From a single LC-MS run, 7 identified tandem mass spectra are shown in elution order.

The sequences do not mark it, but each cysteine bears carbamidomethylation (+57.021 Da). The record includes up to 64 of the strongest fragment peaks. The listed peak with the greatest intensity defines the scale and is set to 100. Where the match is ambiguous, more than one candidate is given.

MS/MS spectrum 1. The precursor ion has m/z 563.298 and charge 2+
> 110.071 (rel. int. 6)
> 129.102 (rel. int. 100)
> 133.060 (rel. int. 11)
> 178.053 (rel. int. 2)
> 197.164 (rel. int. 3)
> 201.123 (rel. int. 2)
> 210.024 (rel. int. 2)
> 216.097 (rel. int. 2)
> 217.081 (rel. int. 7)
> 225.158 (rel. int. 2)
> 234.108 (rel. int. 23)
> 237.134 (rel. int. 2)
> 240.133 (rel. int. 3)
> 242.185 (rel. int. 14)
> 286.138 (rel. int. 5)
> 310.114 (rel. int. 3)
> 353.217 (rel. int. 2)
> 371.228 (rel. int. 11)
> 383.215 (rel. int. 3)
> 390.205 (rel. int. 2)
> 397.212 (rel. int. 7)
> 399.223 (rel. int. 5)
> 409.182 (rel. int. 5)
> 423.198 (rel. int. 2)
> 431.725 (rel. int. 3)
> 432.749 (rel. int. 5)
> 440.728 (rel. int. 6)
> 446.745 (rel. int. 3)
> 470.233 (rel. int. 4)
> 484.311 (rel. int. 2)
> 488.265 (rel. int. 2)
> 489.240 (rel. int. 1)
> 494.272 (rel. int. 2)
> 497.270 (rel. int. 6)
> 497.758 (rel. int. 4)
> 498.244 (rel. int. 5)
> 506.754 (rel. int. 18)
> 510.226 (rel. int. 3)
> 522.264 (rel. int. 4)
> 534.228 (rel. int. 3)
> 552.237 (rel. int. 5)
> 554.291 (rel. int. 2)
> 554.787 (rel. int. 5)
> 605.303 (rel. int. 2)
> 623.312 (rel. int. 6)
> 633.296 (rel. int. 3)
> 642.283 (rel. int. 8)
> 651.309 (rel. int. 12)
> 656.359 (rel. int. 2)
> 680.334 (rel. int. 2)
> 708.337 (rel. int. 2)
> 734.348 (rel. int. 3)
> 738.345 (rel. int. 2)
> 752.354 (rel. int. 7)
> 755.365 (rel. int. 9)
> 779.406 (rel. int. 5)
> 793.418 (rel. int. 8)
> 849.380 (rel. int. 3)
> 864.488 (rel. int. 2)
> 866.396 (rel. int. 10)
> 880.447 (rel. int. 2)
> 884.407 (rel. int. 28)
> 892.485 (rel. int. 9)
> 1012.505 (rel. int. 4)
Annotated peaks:
- 110.071: H immonium
- 133.060: y1
- 201.123: int(VT)
- 216.097: y2-H2O
- 217.081: y2-NH3
- 225.158: b2-NH3
- 234.108: y2
- 237.134: int(HV)
- 242.185: b2
- 286.138: int(LGD)
- 310.114: int(GDH)
- 353.217: b3-H2O
- 371.228: b3
- 397.212: b7++
- 409.182: int(GDHV)
- 423.198: int(LGDH)
- 446.745: b8++
- 470.233: y4
- 484.311: b4
- 488.265: b9-H2O++
- 497.270: b9++
- 498.244: y9-NH3++
- 506.754: y9++
- 554.291: parent-H2O++
- 554.787: parent-NH3++
- 642.283: y6
- 656.359: b6
- 738.345: y7-NH3
- 755.365: y7
- 793.418: b7
- 864.488: a8
- 866.396: y8-H2O
- 884.407: y8
- 892.485: b8
- 1012.505: y9
Possible peptides:
#1 IKELGDHVTN (90%)

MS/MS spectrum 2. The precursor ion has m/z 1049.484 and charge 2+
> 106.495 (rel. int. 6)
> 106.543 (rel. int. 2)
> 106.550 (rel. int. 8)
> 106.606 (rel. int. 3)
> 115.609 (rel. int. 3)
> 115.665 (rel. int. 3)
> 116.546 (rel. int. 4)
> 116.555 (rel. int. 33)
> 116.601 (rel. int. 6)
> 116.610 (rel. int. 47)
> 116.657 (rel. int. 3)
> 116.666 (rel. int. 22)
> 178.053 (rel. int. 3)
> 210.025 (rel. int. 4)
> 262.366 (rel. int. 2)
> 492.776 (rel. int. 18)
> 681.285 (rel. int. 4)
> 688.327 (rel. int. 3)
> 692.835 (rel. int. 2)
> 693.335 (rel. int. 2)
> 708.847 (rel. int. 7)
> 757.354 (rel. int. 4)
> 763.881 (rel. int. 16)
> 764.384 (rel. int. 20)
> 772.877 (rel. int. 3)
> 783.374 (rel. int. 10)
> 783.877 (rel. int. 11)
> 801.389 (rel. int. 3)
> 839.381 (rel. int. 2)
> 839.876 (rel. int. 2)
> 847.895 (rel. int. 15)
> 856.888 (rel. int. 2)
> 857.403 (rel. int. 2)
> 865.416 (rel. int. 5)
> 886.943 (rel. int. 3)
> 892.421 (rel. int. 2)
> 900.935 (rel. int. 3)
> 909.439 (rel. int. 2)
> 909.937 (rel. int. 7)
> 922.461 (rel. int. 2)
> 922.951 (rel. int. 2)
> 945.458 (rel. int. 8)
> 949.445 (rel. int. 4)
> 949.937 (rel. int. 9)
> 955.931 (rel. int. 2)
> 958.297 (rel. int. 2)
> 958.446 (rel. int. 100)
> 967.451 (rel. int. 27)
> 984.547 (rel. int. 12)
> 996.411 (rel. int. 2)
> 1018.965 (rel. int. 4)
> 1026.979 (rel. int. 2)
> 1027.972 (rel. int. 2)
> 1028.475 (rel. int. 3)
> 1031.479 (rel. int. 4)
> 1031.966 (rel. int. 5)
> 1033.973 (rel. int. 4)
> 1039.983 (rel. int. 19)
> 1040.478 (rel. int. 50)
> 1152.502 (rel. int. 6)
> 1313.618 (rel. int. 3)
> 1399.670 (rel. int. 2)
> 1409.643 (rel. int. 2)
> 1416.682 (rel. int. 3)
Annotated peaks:
- 681.285: y6
- 688.327: b6
- 708.847: b11++
- 772.877: b12++
- 783.374: y12++
- 783.877: y12++ 13C
- 801.389: b13++
- 839.381: y13-NH3++
- 839.876: y13-NH3++ 13C
- 847.895: y13++
- 865.416: b14++
- 892.421: b15-NH3++
- 900.935: b15++
- 945.458: b8
- 949.445: b16-H2O++
- 949.937: b16-NH3++
- 955.931: y15++
- 958.446: b16++
- 996.411: y8
- 1039.983: parent-H2O++
- 1040.478: parent-NH3++
- 1152.502: y9
- 1399.670: b11-NH3
- 1409.643: y11
- 1416.682: b11
Possible peptides:
#1 VSSEERKERWEQGQADY as its M+1 isotope (99%)

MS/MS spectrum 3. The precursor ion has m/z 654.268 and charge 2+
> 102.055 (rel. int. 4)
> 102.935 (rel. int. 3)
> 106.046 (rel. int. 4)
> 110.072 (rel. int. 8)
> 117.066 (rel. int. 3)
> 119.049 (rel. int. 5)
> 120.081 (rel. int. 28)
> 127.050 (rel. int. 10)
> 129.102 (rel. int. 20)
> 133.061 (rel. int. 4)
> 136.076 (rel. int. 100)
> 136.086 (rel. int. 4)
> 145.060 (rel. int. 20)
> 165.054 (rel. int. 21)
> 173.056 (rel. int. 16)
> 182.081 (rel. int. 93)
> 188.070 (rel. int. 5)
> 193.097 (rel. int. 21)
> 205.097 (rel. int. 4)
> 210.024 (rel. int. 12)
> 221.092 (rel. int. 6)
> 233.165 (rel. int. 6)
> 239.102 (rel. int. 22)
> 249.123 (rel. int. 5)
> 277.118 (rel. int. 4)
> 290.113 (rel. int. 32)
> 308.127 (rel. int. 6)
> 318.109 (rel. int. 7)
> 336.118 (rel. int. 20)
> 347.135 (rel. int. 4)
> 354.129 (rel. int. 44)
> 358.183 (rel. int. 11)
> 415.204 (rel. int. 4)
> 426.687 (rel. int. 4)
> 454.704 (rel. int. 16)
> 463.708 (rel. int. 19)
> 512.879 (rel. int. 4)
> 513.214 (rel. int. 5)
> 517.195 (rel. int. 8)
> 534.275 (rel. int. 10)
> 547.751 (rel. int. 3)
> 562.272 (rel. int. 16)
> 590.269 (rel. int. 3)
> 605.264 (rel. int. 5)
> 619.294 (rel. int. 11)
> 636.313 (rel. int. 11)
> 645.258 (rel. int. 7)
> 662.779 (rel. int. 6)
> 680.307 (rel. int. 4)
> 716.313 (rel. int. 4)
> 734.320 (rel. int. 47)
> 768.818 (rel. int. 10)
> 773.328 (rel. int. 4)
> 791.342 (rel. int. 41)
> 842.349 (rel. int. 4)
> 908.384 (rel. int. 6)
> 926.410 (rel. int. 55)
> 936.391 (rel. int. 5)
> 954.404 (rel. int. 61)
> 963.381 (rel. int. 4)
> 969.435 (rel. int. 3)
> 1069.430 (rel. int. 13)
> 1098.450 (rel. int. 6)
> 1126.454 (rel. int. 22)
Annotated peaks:
- 117.066: a2
- 120.081: F immonium
- 127.050: b2-H2O
- 136.076: Y immonium
- 145.060: b2
- 173.056: int(GD)
- 182.081: y1
- 205.097: int(GF)
- 221.092: y2-H2O
- 239.102: y2
- 336.118: y3-H2O
- 354.129: y3
- 358.183: b4
- 415.204: b5
- 517.195: y4
- 534.275: a6
- 562.272: b6
- 619.294: b7
- 645.258: parent-H2O++
- 716.313: b8-H2O
- 734.320: b8
- 773.328: b9-H2O
- 791.342: b9
- 926.410: a10
- 936.391: b10-H2O
- 954.404: b10
- 1069.430: b11
- 1126.454: b12
Possible peptides:
#1 GSGRGFGDGYN[Deamidated]GY (99%)

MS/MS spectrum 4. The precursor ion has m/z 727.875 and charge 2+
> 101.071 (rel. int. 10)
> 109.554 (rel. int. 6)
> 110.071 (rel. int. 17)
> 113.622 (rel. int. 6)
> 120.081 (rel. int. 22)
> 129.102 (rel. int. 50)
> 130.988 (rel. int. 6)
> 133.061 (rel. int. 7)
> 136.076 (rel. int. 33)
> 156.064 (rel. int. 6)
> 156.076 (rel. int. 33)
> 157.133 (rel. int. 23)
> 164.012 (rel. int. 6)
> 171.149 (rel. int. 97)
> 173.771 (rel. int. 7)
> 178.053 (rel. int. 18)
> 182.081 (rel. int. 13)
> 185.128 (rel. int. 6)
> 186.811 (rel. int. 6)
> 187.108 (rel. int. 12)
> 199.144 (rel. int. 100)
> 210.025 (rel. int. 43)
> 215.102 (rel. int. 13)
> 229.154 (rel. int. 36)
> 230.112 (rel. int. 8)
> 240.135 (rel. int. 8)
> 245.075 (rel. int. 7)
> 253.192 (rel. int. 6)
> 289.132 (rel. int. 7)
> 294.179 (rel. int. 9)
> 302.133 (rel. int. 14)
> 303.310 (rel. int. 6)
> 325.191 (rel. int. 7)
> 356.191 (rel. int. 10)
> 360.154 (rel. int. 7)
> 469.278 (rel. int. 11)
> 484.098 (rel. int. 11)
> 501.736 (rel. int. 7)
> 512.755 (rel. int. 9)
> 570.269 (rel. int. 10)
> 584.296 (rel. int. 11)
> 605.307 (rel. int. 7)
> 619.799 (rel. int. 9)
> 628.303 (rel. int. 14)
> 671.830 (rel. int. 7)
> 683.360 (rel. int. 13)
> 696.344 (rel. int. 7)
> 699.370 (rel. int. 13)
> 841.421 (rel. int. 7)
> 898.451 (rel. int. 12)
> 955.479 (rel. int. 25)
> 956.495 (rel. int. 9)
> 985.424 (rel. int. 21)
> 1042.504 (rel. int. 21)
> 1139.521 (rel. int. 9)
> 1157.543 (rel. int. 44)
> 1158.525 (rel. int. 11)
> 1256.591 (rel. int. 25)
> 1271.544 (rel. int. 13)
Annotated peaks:
- 110.071: H immonium
- 156.076: y1
- 171.149: a2
- 187.108: int(VD-CO)
- 199.144: b2
- 215.102: int(VD)
- 302.133: int(VDS)
- 356.191: y3
- 469.278: y4
- 512.755: y11-H2O++
- 570.269: y12-H2O++
- 584.296: y5
- 619.799: y13-H2O++
- 683.360: y6
- 841.421: y8
- 898.451: y9
- 955.479: y10
- 1042.504: y11
- 1139.521: y12-H2O
- 1157.543: y12
- 1256.591: y13
Possible peptides:
#1 VVVDSGGGTVDLTVH (99%)

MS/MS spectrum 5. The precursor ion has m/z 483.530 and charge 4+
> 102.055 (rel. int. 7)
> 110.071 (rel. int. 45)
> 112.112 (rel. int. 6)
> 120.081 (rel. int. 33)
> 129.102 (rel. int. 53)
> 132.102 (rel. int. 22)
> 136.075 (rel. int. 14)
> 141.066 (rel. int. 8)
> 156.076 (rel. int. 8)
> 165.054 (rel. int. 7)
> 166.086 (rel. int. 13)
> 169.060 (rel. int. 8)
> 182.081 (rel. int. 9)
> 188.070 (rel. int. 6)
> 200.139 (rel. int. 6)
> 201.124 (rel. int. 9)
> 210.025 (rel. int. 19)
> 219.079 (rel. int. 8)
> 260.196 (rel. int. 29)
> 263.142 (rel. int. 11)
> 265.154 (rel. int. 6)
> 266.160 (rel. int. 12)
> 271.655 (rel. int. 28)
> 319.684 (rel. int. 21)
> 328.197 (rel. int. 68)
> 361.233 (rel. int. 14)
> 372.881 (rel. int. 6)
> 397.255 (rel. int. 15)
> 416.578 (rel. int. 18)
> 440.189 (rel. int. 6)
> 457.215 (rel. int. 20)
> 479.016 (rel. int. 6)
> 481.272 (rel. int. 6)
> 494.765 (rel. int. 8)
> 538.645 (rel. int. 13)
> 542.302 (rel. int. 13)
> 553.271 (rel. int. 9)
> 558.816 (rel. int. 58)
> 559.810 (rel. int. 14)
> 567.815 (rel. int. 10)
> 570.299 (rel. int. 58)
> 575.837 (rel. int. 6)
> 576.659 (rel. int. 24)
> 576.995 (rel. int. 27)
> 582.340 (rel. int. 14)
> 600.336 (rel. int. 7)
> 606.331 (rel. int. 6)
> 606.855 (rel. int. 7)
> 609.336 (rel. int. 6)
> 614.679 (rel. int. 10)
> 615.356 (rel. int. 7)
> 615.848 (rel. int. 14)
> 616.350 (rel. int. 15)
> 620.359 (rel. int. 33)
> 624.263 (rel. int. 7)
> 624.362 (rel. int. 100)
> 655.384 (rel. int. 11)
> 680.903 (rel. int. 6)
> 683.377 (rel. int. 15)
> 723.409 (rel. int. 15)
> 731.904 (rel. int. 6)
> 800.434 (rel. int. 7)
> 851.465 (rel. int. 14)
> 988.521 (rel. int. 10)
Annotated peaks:
- 102.055: E immonium
- 110.071: H immonium
- 132.102: y1
- 169.060: b2-NH3
- 260.196: y2
- 397.255: y3
- 416.578: y10+++
- 440.189: b4-NH3
- 457.215: b4
- 479.016: parent-NH3++++
- 542.302: a5
- 553.271: b5-NH3
- 570.299: b5
- 575.837: y9++
- 582.340: b10++
- 600.336: b15+++
- 615.356: y10-H2O++
- 615.848: y10-NH3++
- 616.350: y10-NH3++ 13C
- 620.359: y15+++
- 624.362: y10++
- 655.384: a6
- 680.903: y11++
- 683.377: b6
- 723.409: int(PQRVLE)
Possible peptides:
#1 ANDRLLPQRVLEQHKL as its M+1 isotope (99%)

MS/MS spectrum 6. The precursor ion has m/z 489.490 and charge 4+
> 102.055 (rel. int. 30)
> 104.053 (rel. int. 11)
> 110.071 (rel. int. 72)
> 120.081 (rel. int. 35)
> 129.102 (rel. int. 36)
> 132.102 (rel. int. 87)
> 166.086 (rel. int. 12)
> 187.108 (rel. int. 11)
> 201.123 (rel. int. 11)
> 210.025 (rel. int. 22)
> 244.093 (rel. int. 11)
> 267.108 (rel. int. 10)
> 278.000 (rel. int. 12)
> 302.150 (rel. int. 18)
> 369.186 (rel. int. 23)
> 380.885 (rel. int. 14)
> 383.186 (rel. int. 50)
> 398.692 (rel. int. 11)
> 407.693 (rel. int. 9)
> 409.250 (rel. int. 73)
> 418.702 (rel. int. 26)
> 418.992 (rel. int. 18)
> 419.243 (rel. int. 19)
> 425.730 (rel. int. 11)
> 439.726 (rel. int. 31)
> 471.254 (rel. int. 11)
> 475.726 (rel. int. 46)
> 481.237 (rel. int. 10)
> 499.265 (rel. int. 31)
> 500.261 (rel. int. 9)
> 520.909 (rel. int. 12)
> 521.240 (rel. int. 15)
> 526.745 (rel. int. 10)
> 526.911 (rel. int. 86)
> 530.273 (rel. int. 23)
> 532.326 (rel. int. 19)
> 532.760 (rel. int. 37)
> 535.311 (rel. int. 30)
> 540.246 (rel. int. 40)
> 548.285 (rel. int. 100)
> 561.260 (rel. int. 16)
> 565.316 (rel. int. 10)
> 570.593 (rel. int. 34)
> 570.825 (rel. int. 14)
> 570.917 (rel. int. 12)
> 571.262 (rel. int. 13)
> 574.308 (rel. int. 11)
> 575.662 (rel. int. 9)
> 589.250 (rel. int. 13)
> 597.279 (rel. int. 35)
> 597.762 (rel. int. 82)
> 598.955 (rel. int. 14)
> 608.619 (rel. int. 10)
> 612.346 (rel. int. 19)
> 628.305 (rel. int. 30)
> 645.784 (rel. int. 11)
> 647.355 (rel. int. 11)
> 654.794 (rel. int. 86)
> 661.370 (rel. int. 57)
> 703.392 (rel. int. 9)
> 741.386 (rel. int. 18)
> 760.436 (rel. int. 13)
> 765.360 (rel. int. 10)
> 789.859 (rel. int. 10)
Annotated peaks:
- 102.055: E immonium
- 104.053: M immonium
- 110.071: H immonium
- 132.102: y1
- 244.093: int(NE)
- 267.108: int(EH)
- 383.186: b6++
- 418.702: b7++
- 475.726: b8++
- 499.265: b4
- 526.911: b13+++
- 530.273: int(ERML)
- 532.326: y4
- 540.246: b9++
- 570.593: b14+++
- 589.250: b10-NH3++
- 597.762: b10++
- 628.305: b5
- 661.370: y5
- 760.436: y6
- 765.360: b6
- 789.859: b13++
Possible peptides:
#1 RNIDEHANEDVERMLL as its M+1 isotope (99%)

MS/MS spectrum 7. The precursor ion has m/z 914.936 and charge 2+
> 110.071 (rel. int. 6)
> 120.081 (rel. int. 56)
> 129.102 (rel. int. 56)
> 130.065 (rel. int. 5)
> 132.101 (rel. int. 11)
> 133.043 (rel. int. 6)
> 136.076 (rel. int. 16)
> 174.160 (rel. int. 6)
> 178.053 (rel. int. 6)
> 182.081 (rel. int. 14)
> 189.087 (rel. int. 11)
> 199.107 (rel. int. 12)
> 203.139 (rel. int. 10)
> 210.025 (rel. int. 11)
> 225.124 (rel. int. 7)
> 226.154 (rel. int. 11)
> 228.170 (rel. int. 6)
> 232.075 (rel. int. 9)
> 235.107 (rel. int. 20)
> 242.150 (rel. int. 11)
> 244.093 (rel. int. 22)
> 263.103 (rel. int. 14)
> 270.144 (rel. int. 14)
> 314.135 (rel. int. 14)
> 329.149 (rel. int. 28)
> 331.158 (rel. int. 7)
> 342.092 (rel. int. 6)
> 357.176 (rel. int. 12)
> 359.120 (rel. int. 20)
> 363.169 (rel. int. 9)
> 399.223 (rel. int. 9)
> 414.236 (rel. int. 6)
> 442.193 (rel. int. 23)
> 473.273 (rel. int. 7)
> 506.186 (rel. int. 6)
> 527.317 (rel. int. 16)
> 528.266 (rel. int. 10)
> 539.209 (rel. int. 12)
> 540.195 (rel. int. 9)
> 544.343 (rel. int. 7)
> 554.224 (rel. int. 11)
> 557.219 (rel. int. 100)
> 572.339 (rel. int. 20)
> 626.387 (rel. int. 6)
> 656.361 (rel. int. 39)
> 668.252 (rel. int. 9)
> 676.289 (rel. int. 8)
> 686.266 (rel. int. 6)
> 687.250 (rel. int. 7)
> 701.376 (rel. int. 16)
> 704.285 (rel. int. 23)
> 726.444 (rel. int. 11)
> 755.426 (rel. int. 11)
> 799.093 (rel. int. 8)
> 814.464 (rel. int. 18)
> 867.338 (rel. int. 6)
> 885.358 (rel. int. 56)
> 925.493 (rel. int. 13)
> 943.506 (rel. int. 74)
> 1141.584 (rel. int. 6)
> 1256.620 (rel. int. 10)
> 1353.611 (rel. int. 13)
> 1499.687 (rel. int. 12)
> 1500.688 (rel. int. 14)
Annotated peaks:
- 120.081: F immonium
- 136.076: Y immonium
- 182.081: y1
- 189.087: b2
- 270.144: b3-H2O
- 314.135: int(PTD)
- 329.149: y2
- 359.120: int(DQD)
- 399.223: b4-NH3
- 414.236: int(KGVE)
- 442.193: int(PTDQ)
- 473.273: b5
- 506.186: int(DQDF)
- 544.343: a6
- 554.224: y4-H2O
- 557.219: int(PTDQD)
- 572.339: b6
- 687.250: y5
- 701.376: b7
- 704.285: int(PTDQDF)
- 814.464: b8
- 867.338: y7-H2O
- 885.358: y7
- 925.493: b9-H2O
- 943.506: b9
- 1256.620: b12
Possible peptides:
#1 STVKGVELEPTDQDFY as its M+1 isotope (99%)

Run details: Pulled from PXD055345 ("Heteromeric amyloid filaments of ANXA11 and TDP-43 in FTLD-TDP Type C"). Biological source: Homo sapiens. Sarkosyl-insoluble filaments were extracted from cortex of individuals with FTLD-TDP Type C and analysed by chymotryptic peptide mass spectrometry. The aim was to identify the proteins that make up the filaments, including ANXA11 together with TDP-43. Runs are STAGE-tip peptide fractions from two individuals. Conditions of this sample: material: prefrontal cortex, sarkosyl-insoluble filament extract; clinical group: FTLD-TDP type C; extract: sarkosyl-insoluble, chymotrypsin digest; fraction: 1. Proteolysis was carried out with chymotrypsin. Mass spectrometer: Q Exactive Plus. Fragmentation method: HCD.